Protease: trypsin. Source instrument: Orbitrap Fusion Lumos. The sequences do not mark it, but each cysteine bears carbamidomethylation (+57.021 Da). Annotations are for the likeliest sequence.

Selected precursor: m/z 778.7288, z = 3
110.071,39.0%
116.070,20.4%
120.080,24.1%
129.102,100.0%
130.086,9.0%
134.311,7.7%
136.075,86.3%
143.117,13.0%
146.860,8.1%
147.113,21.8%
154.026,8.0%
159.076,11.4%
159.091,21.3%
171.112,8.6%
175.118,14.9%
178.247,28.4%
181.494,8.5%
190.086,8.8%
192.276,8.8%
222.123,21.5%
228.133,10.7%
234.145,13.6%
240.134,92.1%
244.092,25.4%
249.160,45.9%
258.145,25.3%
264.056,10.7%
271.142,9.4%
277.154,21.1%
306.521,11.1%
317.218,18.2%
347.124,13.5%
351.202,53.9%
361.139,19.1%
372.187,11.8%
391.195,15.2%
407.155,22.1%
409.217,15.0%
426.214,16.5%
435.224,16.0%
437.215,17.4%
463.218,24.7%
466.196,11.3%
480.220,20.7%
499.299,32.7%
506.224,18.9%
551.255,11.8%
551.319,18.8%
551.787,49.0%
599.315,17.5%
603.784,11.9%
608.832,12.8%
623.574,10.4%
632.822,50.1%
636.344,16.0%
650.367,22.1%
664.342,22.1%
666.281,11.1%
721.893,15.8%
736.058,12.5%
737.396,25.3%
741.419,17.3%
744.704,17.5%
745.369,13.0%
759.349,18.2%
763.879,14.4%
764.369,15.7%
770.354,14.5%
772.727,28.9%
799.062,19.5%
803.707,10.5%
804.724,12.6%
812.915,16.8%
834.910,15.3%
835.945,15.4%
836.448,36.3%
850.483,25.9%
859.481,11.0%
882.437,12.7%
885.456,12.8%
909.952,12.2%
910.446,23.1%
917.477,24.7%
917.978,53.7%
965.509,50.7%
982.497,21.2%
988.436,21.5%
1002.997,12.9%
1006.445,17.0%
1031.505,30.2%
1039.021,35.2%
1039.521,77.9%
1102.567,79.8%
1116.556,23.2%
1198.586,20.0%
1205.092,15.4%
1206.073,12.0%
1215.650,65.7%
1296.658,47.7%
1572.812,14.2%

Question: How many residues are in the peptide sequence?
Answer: Peptide length = 19 residues.

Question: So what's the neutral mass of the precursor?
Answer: Computed: 2333.165 Da. Method: (m/z − 1.00728) × 3.

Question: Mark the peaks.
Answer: 147.113 -> y1+ +K, 351.202 -> y3+ +GF, 650.367 -> y5+ +WL, 737.396 -> y6+ +S, 850.483 -> y7+ +I, 965.509 -> y8+ +D, 1102.567 -> y9+ +H, 551.787 -> y9++, 1215.650 -> y10+ +L, 721.893 -> y12++ +NI, 835.945 -> y14++ +VE, 917.477 -> y15++ +Y, 1039.021 -> y17++ +NE, 258.145 -> b2+ +EK, 372.187 -> b3+ +N, 1006.445 -> b8+, 129.102 -> y1-H2O+, 130.086 -> y1-NH3+, 277.154 -> y2-NH3+, 240.134 -> b2-H2O+, 988.436 -> b8-H2O+, 772.727 -> p-H2O+++, 407.155 -> internal NEY, 506.224 -> internal NEYV, 110.071 -> H immonium, 120.080 -> F immonium, 136.075 -> Y immonium, 159.091 -> W immonium, 917.978 -> y15++ iso1, 1039.521 -> y17++ iso1

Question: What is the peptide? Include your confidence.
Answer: EKNEYVENILHDISWLGFK, high, 99%

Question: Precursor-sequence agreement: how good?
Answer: From the calculated m/z, 778.7303, an error of -2.0 ppm follows.

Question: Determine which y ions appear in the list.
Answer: y1, y3, y5, y6, y7, y8, y9, y10, y12, y14, y15 and y17.